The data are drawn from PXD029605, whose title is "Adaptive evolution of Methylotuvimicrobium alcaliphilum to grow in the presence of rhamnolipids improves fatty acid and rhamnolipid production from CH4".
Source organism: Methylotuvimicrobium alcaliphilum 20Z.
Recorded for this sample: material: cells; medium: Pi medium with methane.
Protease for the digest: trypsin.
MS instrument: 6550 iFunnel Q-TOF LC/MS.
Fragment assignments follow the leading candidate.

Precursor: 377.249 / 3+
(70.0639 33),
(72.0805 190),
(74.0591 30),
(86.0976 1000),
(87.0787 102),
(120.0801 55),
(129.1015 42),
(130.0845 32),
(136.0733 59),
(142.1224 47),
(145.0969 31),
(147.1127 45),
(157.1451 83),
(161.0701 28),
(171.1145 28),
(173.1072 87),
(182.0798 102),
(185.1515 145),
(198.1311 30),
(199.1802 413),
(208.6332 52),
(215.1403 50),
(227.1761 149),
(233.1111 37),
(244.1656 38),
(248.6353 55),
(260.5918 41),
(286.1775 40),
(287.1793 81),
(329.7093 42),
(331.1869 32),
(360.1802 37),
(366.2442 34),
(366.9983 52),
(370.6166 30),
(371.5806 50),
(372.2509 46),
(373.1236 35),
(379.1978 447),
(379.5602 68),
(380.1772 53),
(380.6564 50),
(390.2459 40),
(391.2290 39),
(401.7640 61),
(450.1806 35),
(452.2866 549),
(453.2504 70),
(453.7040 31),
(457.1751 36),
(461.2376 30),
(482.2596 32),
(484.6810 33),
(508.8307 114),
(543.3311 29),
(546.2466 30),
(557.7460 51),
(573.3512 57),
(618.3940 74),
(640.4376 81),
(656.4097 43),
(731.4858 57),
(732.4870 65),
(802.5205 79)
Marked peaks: 147.1127 (y1), 74.0591 (y1++), 391.2290 (y3), 618.3940 (y5), 731.4858 (y6), 366.2442 (y6++), 802.5205 (y7), 401.7640 (y7++), 452.2866 (y8++), 508.8307 (y9++), 227.1761 (b2), 129.1015 (y1-H2O), 130.0845 (y1-NH3), 199.1802 (a2), 371.5806 (precursor-NH3+++), 215.1403 (internal IT), 286.1775 (internal ITA), 70.0639 (imm(P)), 72.0805 (imm(V)), 86.0976 (imm(L/I)), 120.0801 (imm(F))
Peptide: LITAIVKPFK, probability 99%
Elemental formula: C56H96N12O12
Calculated monoisotopic mass: 1128.7271 Da
Bond coverage: 7 of 9
Protein match: Nitrogen regulatory protein P-II 2 (glnK, G4T2R9)
Order taken from the database: V6-K7, P8-F9